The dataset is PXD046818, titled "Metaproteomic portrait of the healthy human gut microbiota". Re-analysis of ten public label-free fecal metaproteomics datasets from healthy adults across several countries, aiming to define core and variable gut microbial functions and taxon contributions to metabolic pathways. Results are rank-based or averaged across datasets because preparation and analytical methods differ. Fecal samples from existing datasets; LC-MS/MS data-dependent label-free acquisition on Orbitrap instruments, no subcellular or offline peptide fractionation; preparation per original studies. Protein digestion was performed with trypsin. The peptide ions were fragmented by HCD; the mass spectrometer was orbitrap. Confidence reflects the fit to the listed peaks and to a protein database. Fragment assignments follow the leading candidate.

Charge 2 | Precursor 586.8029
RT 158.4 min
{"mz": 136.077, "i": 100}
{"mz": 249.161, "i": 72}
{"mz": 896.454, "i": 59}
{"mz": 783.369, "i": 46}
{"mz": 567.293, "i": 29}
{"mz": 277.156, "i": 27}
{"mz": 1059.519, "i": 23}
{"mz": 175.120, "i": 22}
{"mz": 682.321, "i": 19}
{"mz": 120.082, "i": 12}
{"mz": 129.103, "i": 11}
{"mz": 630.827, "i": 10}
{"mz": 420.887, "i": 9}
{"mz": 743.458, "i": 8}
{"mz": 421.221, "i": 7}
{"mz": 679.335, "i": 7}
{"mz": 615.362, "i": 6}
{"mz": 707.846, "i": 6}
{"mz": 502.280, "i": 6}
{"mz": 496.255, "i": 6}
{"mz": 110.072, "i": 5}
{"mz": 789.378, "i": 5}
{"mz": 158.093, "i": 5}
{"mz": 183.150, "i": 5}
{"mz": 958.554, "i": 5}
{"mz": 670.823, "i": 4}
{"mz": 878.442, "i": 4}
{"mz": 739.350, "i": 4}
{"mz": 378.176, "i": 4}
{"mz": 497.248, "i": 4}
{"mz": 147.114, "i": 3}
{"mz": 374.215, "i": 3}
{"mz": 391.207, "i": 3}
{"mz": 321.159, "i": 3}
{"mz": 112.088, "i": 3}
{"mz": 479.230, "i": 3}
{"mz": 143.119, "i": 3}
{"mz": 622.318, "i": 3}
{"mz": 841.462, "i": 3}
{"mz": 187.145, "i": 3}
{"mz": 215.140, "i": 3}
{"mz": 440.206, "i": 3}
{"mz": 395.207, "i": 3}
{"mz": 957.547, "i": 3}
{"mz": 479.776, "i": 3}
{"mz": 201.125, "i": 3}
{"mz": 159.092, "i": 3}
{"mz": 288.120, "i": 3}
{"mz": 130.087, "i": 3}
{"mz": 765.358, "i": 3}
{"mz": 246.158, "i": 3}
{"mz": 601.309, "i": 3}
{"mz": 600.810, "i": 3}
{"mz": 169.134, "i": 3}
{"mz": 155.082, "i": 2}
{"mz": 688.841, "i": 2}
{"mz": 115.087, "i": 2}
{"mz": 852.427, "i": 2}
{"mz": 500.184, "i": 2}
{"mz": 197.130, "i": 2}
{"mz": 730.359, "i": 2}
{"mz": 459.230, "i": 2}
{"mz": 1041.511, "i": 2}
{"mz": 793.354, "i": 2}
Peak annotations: {"175.120": "y1 +R", "395.207": "y3 +GY", "496.255": "y4 +T", "567.293": "y5 +A", "682.321": "y6 +D", "783.369": "y7 +T", "896.454": "y8 +L", "1059.519": "y9 +Y", "277.156": "b2 +IY", "158.093": "y1-NH3", "321.159": "y2-NH3", "378.176": "y3-NH3", "479.230": "y4-NH3", "765.358": "y7-H2O", "878.442": "y8-H2O", "1041.511": "y9-H2O", "249.161": "a2", "187.145": "int. LT-CO", "197.130": "int. LT-H2O", "215.140": "int. LT", "288.120": "int. TDA", "112.088": "imm(R-NH3)", "136.077": "imm(Y)"}
Proposed sequence: IYLTDATGYR
Certainty: 99%
Mods: none
Formula: C53H81N13O17
Monoisotopic mass: 1171.5873 Da
Precursor error: +3.3 ppm
Explained intensity: 71%
Bond coverage: 8 of 9
Measured neutral mass: 1171.591 Da